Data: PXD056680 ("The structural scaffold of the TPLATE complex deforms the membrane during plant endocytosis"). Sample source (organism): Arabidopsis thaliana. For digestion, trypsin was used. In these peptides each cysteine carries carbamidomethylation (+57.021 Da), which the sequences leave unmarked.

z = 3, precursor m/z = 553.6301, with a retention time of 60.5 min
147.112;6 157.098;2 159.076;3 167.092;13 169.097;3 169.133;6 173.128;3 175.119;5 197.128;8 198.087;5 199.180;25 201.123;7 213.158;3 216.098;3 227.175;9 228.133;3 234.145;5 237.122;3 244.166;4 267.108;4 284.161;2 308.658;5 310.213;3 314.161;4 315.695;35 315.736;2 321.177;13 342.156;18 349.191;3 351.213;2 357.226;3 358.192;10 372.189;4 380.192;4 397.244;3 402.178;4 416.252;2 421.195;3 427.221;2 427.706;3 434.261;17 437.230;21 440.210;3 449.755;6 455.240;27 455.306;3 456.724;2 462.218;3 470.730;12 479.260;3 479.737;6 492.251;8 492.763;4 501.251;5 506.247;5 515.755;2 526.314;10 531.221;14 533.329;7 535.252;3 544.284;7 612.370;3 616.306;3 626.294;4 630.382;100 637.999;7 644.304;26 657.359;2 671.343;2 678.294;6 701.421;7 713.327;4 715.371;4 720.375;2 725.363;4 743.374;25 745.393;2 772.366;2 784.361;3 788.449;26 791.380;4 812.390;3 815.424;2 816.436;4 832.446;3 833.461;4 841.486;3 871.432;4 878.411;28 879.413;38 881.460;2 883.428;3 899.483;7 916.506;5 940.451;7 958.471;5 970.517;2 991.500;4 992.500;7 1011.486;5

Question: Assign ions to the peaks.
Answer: 147.112 y_1 | 234.145 y_2 | 321.177 y_3 | 434.261 y_4 | 533.329 y_5 | 630.382 y_6 | 315.695 y_6^2 | 701.421 y_7 | 351.213 y_7^2 | 788.449 y_8 | 916.506 y_9 | 402.178 b_3 | 531.221 b_4 | 644.304 b_5 | 743.374 b_6 | 372.189 b_6^2 | 871.432 b_7 | 958.471 b_8 | 479.737 b_8^2 | 416.252 y_4-H2O | 612.370 y_6-H2O | 899.483 y_9-NH3 | 449.755 y_9-H2O^2 | 626.294 b_5-H2O | 725.363 b_6-H2O | 427.706 b_7-NH3^2 | 940.451 b_8-H2O | 470.730 b_8-H2O^2 | 1011.486 b_9-H2O | 506.247 b_9-H2O^2 | 237.122 a_2 | 616.306 a_5 | 159.076 internal-SA | 169.097 internal-AP | 169.133 internal-PV-CO | 173.128 internal-IS-CO | 197.128 internal-PV | 198.087 internal-QS-H2O | 201.123 internal-IS | 213.158 internal-LV | 216.098 internal-QS | 228.133 internal-VQ | 267.108 internal-HE | 310.213 internal-PVI | 380.192 internal-HEL | 397.244 internal-PVIS | 479.260 internal-HELV

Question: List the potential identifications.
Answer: TYHELVQSAPVISSK
Certainty: confident

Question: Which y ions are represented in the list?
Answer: y1, y2, y3, y4, y5, y6, y7, y8 and y9.